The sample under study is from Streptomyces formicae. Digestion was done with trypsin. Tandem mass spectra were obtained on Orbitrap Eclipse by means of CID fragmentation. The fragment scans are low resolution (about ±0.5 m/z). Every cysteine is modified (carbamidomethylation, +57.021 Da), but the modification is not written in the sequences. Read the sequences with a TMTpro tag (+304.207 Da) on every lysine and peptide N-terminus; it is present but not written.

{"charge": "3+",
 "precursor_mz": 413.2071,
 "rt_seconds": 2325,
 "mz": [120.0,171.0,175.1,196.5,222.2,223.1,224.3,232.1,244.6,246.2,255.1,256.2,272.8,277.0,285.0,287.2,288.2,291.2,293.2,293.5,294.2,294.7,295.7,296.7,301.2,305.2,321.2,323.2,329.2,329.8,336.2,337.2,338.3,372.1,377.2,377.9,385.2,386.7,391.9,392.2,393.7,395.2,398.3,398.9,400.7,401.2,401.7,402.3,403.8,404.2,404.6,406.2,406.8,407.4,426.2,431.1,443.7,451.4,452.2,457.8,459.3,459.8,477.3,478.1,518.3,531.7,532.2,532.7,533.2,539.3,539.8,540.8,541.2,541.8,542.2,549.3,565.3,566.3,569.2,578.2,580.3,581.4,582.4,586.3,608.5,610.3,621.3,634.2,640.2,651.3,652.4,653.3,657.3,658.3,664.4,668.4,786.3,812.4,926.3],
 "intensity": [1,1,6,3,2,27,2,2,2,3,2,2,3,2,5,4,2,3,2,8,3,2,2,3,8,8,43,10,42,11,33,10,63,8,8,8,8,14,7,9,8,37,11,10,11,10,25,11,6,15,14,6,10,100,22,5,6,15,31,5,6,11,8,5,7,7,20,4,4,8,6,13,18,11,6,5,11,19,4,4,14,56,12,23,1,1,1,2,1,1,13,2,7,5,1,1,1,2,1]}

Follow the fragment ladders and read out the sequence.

The neutral mass calculated from the precursor m/z 413.2071 and charge 3+ is 1236.599 Da.

y ladder as read from the C-terminus, with water plus a proton (19.018) as the base:
y1 175.1: +156.1 = R
y3 426.2: +251.1 = a gap (could be H + N, in either order)
y4 586.3: +160.1 = C(+57.02)
y5 657.3: +71.0 = A
y6 786.3: +129.0 = E
From the last y ion up to MH+: 451.3 = F with the terminal +304.21

Here is the b series, read from the N-terminus and starting from a proton (1.007):
b1 452.2: +451.2 = F with the terminal +304.21
b2 581.4: +129.2 = E
b3 652.4: +71.0 = A

Result: FEAC<gap 251.1>R, incomplete where a mass is shown.

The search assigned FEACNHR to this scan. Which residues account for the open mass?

The gap of 251.1 is NH, calculated 251.102.
The whole peptide comes to 1236.599 Da, against 1236.599 measured.

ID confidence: 99%
Identified fragments: 407.4 is parent-H2O+++, 581.4 is b2, 329.2 is y5++, 452.2 is b1, 586.3 is y4, 426.2 is y3, 532.2 is b6++, 652.4 is b3, 582.4 is b2 iso1, 406.8 is b4++, 293.5 is y4++, 393.7 is y6++, 657.3 is y5, 175.1 is y1, 653.3 is b3 iso1, 786.3 is y6